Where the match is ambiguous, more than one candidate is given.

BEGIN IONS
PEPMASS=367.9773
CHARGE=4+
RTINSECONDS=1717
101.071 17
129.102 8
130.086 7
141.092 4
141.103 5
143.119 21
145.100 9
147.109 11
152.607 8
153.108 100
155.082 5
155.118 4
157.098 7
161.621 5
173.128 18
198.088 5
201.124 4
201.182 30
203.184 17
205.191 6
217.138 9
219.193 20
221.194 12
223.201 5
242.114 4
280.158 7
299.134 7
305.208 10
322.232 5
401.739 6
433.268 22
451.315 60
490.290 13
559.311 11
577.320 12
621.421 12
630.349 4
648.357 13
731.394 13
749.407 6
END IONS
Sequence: [+304.2054]-QGSATVGLK[+304.2054]
Confidence: almost certain
Other candidates: -
Formula: C50[13C]14H113N17[15N]2O19; Calculated monoisotopic mass: 1467.8871 Da; Precursor error: -4.7 ppm; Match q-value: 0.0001; From protein: Proteasome subunit alpha type (PSMA1, A0A8C2S4C6); Neutral mass: 1467.880 Da; Stretches of unproven order: G7-L8
Fragment assignments: {"101.07": "imm. Q", "305.21": "cleaved tag", "433.27": "b1", "451.32": "y1", "490.29": "b2", "559.31": "b3-H2O", "577.32": "b3", "621.42": "y3", "630.35": "b4-H2O", "648.36": "b4", "731.39": "b5-H2O", "749.41": "b5"}

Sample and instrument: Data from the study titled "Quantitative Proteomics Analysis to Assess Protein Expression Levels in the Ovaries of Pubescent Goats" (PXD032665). In terms of species, the sample is from Capra hircus. Recorded for this sample: strain: Anhui white goat; material: ovary; itraq mix: prepubertal and pubertal ovaries. Proteins were digested with trypsin. Instrument of acquisition: Q Exactive HF.